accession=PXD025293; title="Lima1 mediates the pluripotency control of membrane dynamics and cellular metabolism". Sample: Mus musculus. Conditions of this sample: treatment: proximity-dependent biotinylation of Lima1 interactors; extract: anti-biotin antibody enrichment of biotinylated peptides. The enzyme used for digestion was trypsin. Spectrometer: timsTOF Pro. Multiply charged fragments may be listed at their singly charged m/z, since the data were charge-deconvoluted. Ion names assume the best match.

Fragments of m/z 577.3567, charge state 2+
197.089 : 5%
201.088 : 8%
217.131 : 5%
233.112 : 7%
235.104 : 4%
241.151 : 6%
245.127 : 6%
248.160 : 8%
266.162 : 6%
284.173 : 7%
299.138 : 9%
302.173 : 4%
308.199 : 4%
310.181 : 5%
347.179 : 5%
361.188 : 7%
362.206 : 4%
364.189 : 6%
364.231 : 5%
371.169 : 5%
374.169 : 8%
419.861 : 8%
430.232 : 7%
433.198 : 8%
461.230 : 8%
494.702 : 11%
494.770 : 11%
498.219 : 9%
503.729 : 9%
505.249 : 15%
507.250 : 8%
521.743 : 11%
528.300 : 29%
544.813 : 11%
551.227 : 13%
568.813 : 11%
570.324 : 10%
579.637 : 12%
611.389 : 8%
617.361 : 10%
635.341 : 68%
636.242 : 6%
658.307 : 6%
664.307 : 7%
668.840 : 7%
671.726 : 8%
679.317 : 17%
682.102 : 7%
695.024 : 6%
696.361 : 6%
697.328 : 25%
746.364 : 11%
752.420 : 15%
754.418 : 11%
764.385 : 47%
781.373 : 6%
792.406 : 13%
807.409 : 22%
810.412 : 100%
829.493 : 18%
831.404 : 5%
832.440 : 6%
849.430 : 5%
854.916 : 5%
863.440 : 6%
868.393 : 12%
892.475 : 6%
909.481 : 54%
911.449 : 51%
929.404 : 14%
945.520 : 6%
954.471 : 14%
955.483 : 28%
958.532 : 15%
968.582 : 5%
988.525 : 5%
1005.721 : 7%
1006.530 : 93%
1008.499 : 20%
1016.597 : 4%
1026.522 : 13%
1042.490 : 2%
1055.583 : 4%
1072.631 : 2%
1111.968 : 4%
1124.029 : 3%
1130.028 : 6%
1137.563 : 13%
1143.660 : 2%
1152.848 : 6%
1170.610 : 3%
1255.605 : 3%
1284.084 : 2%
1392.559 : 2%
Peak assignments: no ion series assigned
Top hit: unknown